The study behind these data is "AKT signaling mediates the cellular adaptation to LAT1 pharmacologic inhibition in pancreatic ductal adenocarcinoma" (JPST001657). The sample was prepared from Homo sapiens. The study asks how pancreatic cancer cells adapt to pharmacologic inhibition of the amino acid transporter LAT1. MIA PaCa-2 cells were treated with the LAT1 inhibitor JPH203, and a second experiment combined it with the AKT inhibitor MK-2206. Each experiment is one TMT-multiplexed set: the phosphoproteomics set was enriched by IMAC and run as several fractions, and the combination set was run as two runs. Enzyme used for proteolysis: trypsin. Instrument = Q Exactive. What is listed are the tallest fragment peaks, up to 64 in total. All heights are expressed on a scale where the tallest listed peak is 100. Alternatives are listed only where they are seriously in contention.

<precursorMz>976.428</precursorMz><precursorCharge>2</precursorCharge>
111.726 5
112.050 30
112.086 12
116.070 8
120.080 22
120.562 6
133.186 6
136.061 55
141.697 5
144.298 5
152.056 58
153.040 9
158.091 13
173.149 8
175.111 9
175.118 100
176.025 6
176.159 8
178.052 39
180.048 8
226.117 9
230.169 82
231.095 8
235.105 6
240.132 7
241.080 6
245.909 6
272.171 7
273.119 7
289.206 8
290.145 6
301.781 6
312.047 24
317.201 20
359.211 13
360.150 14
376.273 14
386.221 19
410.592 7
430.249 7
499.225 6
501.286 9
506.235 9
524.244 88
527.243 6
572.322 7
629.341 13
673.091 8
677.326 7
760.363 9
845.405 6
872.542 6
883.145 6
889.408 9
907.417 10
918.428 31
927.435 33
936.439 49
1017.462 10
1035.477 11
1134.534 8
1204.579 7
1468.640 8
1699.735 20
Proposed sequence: [TMT6plex]-SSGSET[Phospho]EQVVDFSDR, 0.65 or [TMT6plex]-SSGSETEQVVDFS[Phospho]DR, 0.15 or [TMT6plex]-SS[Phospho]GSETEQVVDFSDR, 0.15
Localization is not certain.
Protein's organism: Homo sapiens
Peak assignments for the first candidate:
y1	175.118
y2	290.145
y4	524.244
b1	317.201
b5	677.326
y1-NH3	158.091
y2-NH3	273.119
y3-NH3	360.150
y4-H2O	506.235
b2-H2O	386.221
b6-H3PO4	760.363
b7-H3PO4	889.408
b8-H3PO4	1017.462
a1	289.206
prec-H3PO4^2	927.435
immonium R-NH3	112.086
immonium F	120.080
tag ion	230.169